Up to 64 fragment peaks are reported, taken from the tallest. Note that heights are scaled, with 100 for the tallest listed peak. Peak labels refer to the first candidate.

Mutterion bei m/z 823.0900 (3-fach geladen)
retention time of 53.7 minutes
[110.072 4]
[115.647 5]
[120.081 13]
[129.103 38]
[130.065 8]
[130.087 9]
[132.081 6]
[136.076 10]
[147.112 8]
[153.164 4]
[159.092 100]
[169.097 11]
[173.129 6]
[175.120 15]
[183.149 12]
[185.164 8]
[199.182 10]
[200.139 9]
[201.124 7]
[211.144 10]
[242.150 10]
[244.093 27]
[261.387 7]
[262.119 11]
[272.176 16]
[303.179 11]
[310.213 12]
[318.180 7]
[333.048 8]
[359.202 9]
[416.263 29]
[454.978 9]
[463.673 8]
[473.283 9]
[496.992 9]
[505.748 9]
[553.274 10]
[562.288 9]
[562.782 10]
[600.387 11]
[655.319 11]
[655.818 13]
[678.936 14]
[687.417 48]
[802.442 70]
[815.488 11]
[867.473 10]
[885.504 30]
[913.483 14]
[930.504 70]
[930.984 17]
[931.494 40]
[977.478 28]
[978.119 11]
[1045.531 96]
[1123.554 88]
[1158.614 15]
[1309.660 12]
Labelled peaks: 175.120 (y1 +R); 303.179 (y2 +Q); 416.263 (y3 +L); 600.387 (y5 +AL); 687.417 (y6 +S); 802.442 (y7 +N[Deamidated]); 930.504 (y8 +Q); 1045.531 (y9 +D); 1158.614 (y10 +I); 1123.554 (b10); 562.288 (b10++); 655.319 (b11++ +W); 913.483 (y8-NH3); 553.274 (b10-H2O++); 199.182 (a2); 173.129 (internal SL-CO); 201.124 (internal SL); 242.150 (internal LQ); 244.093 (internal DQ); 110.072 (H immonium); 159.092 (W immonium); 655.818 (b11++ isotope)
First choice: ILNAHMDSLQWIDQN[Deamidated]SALLQR - 99%
Modified residues: deamidation on N15 | Mass error: +6.3 ppm | Explained intensity: 60% | From protein: Nuclear pore glycoprotein p62 (NUP62, P37198) | Protein positions: 477-497 | Species: Homo sapiens | Observed mass: 2466.248 Da

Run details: The sample material stems from Homo sapiens. Enzyme: trypsin. Fragmentation | HCD.